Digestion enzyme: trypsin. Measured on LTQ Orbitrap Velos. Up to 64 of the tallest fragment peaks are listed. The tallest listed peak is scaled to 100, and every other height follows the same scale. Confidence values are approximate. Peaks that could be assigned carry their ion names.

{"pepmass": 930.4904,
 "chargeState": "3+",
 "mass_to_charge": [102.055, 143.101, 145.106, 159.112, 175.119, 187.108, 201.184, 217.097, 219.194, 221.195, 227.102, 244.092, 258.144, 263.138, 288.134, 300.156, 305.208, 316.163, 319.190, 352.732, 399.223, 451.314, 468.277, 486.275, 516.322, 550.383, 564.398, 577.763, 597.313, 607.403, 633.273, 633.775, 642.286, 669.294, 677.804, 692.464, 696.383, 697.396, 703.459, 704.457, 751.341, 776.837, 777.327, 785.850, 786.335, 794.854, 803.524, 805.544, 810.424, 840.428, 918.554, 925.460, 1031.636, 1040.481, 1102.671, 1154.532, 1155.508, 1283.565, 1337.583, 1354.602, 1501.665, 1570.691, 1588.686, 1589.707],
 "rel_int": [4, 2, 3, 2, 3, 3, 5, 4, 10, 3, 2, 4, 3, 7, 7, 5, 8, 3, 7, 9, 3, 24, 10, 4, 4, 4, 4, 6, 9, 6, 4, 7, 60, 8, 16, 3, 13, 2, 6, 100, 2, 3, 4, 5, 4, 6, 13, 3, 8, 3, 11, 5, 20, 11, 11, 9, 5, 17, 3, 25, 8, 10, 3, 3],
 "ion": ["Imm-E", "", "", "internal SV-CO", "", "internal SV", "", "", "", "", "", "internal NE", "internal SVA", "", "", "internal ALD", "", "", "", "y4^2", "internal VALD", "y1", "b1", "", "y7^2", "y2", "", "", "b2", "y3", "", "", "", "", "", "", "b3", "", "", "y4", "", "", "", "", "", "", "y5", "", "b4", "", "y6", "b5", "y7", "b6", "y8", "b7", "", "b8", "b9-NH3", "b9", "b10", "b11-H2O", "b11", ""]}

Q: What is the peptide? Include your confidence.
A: (+304.21)-YEVNDDNEAFSVALDVPGVK(+304.21)
Match probability: 99%